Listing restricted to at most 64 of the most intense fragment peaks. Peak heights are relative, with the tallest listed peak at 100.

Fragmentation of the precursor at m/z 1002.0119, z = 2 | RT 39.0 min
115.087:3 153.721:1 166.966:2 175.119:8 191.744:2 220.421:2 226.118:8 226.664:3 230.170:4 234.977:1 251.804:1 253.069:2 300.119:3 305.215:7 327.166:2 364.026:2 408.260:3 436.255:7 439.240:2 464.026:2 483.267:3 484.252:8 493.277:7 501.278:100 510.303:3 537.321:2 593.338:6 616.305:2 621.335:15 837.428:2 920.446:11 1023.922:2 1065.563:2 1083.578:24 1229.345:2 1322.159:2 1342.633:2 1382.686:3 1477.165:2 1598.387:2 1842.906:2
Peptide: (tmtpro)-MGQPSDPTAVVDPQTR
Estimated probability: 0.90
Modifications: a TMTpro tag on the N-terminus
Calculated mass: 2002.0114 Da
Mass error: -1.1 ppm
Matched intensity: 83%
Bonds covered: 7 of 15
From protein: Choline dehydrogenase, mitochondrial (CHDH, Q8NE62)
Location: 518-533
Peak labels:
115.087 3 n/a
153.721 1 n/a
166.966 2 n/a
175.119 8 y1
191.744 2 n/a
220.421 2 n/a
226.118 8 internal-QP
226.664 3 n/a
230.170 4 n/a
234.977 1 n/a
251.804 1 n/a
253.069 2 n/a
300.119 3 internal-PSD
305.215 7 tag ion
327.166 2 internal-PQT
364.026 2 n/a
408.260 3 a1
436.255 7 b1
439.240 2 n/a
464.026 2 n/a
483.267 3 y4-H2O
484.252 8 y4-NH3
493.277 7 b2
501.278 100 y4
510.303 3 n/a
537.321 2 n/a
593.338 6 a3
616.305 2 y5
621.335 15 b3
837.428 2 n/a
920.446 11 b6
1023.922 2 n/a
1065.563 2 y10-H2O
1083.578 24 y10
1229.345 2 n/a
1322.159 2 n/a
1342.633 2 n/a
1382.686 3 y13
1477.165 2 n/a
1598.387 2 n/a
1842.906 2 n/a

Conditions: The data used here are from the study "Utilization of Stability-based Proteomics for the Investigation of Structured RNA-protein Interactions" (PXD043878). Taxon: Homo sapiens. Recorded for this sample: strain: LNCaP; material: nuclear lysate. The digestion used trypsin. MS instrument: Orbitrap Exploris 480 | fragmentation: HCD.